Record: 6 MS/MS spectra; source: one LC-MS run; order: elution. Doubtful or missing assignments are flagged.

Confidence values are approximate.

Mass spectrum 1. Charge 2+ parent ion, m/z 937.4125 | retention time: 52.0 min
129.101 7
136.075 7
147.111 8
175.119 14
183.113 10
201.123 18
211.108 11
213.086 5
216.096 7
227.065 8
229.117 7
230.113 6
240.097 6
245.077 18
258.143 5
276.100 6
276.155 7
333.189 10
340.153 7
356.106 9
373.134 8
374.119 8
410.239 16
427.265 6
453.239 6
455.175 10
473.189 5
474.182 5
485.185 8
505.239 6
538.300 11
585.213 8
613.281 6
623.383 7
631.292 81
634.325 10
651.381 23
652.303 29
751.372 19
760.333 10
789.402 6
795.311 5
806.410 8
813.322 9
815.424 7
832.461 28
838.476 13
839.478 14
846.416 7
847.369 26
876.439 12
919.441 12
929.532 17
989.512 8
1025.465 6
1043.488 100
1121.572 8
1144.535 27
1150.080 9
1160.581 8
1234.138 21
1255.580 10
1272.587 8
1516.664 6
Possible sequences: {"EVEN(deam)EQTPVSEPEEEK": "secure"}
Formula: C77H120N18O36 | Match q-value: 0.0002 | Protein match: Band 4.1-like protein 2 (Epb41l2, O70318) | Position in protein: 29-44
Annotated peaks: y1+ +K (147.111), y2+ +E (276.155), y5+ +PEE (631.292), y6+ +E (760.333), y7+ +S (847.369), y9+ +PV (1043.488), y10+ +T (1144.535), y11+ +Q (1272.587), y13+ +N(deam)E (1516.664), b2+ +EV (229.117), b4+ +EN(deam) (473.189), y1-H2O+ (129.101), y2-H2O+ (258.143), y5-H2O+ (613.281), y9-H2O+ (1025.465), y11-NH3+ (1255.580), b2-H2O+ (211.108), b3-H2O+ (340.153), b4-H2O+ (455.175), b7-H2O+ (813.322), a2+ (201.123), internal-EN(deam)-H2O (227.065), internal-QT (230.113), internal-EN(deam) (245.077), internal-EN(deam)E-H2O (356.106), internal-N(deam)EQ (373.134), internal-EN(deam)E (374.119), internal-N(deam)EQT (474.182), internal-EPEE (485.185)

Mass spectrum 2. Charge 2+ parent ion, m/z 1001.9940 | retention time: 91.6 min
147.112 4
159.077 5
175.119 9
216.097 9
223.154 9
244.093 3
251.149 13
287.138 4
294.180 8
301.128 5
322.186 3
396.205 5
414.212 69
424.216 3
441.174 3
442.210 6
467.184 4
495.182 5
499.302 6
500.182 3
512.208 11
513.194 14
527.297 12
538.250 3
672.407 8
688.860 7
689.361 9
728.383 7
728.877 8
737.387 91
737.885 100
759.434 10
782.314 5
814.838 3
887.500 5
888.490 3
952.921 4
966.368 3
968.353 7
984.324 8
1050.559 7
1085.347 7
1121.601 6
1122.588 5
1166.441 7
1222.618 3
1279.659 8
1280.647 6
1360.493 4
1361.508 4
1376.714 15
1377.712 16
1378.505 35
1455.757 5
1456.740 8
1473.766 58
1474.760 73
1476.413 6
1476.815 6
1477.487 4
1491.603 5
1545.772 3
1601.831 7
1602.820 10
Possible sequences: {"NTN(deam)AGAPPGTAYQSPLSLSR": "probable"}
Formula: C85H135N25O31 | Protein match: 2-oxoglutarate dehydrogenase complex component E1 (Ogdh, Q60597) | Position in protein: 82-101
Annotated peaks: y1+ +R (175.119), y6+ (672.407), y7+ +S (759.434), y8+ +Q (887.500), y9+ +Y (1050.559), y10+ +A (1121.601), y12+ +GT (1279.659), y13+ +P (1376.714), y13++ (688.860), y14+ +P (1473.766), y14++ (737.387), y16+ +GA (1601.831), b2+ +NT (216.097), y14-H2O+ (1455.757), y14-NH3+ (1456.740), y14-H2O++ (728.383), y14-NH3++ (728.877), b5-H2O+ (441.174), b6-H2O+ (512.208), b6-NH3+ (513.194), internal-N(deam)AG (244.093), internal-PPGTA (424.216), y13++ isotope (689.361), y14++ isotope (737.885), y13+ isotope (1377.712), y14+ isotope (1474.760)

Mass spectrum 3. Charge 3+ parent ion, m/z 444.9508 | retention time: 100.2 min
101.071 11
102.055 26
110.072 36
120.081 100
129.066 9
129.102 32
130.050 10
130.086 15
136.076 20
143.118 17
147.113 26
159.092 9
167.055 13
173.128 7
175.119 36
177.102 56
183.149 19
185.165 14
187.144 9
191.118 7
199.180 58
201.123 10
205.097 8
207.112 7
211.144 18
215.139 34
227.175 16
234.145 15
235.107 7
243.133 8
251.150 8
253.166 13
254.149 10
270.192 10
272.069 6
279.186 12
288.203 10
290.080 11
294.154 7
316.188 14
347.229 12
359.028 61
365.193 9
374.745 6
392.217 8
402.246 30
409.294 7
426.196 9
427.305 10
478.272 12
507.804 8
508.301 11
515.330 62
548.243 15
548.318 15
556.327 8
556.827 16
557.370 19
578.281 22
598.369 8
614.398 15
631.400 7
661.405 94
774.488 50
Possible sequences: {"AGVHIK(cam)LPLLSK": "uncertain"}
Annotated peaks: y1+ +K (147.113), y2+ +S (234.145), y3+ +L (347.229), y5+ +PL (557.370), y5++ (279.186), y11++ (631.400), b2+ +AG (129.066), b4+ +VH (365.193), b5+ +I (478.272), y1-H2O+ (129.102), y1-NH3+ (130.086), a2+ (101.071), immonium H (110.072)

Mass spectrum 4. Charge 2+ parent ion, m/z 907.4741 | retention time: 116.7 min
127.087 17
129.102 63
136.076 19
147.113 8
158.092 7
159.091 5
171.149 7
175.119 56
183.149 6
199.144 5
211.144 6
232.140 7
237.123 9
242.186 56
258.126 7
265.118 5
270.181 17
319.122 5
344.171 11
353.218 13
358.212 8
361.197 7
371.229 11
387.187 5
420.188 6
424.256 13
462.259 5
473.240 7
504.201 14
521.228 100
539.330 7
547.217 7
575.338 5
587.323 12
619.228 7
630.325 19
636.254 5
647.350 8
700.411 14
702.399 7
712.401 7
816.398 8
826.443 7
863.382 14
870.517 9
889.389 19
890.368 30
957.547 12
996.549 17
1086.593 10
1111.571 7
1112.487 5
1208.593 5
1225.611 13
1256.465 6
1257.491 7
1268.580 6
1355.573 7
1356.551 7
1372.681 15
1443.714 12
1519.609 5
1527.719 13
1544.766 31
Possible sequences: {"(cam)-VITAFNDGLNHLDSLK": "favoured"}
Annotated peaks: y1+ +K (147.113), y4+ +DSL (462.259), y5+ +L (575.338), y6+ +H (712.401), y7+ +N (826.443), y9+ +GL (996.549), y10+ +D (1111.571), y11+ +N (1225.611), y12+ +F (1372.681), y13+ +A (1443.714), y14+ +T (1544.766), b2+ +(cam)-VI (270.181), b3+ +T (371.229), y11-NH3+ (1208.593), b3-H2O+ (353.218), b4-H2O+ (424.256), a1+ (129.102), a2+ (242.186)

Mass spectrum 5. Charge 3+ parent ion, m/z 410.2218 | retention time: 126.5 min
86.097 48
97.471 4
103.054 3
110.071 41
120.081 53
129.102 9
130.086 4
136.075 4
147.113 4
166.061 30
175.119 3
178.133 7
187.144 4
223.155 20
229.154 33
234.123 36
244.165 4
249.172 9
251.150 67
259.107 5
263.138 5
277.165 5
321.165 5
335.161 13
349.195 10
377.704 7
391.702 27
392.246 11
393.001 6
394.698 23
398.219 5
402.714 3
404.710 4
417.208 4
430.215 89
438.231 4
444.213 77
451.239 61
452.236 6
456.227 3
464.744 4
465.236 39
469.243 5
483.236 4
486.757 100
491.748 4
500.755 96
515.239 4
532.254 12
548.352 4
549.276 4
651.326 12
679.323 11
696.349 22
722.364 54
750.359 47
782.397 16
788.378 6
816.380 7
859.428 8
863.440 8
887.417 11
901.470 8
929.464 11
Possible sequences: unknown

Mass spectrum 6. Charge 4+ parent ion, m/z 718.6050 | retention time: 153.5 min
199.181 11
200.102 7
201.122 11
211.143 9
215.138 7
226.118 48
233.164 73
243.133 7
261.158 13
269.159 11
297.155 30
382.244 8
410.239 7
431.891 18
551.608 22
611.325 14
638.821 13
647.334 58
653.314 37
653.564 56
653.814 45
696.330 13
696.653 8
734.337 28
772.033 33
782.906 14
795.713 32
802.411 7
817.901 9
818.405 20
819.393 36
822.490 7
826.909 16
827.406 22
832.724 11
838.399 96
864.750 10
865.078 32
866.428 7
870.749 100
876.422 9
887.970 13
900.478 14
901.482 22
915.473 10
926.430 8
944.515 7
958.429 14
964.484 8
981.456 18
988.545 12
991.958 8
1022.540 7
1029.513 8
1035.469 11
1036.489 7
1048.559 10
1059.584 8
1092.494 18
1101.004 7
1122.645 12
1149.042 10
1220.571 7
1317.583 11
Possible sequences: {"FIPGAALNSMTDMLDRRPYWC(cam)ISR via the M+1 peak": "probable"}
Formula: C126H196N36O35S3 | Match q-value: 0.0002 | Protein match: Isoleucine--tRNA ligase, mitochondrial (Iars2, Q8BIJ6) | Position in protein: 501-524
Annotated peaks: y7+ (981.456), y9++ +RR (647.334), y9+++ (431.891), y12++ +MLD (826.909), y12+++ (551.608), y16+++ (696.330), y17++ +N (1101.004), y17+++ (734.337), y18+++ +L (772.033), y19+++ +A (795.713), y20+++ +A (819.393), y21+++ +G (838.399), y22+++ +P (870.749), y22++++ (653.314), b2+ +FI (261.158), b21+++ (832.724), y9-NH3++ (638.821), y12-H2O++ (817.901), y14-NH3++ (926.430), y15-NH3++ (991.958), y16-NH3++ (1035.469), y17-NH3++ (1092.494), y18-NH3++ (1149.042), a2+ (233.164), internal-GAA (200.102), internal-IS (201.122), internal-IP (211.143), internal-PGA (226.118), internal-PGAA (297.155), internal-PGAAL (410.239), y22++++ isotope (653.564), y22++++ 2nd isotope (653.814), y12-H2O++ isotope (818.405), y12++ isotope (827.406)

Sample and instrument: The sample comes from Mus musculus. The sample was digested using trypsin. Tandem mass spectra were obtained on Q Exactive Plus by means of HCD fragmentation.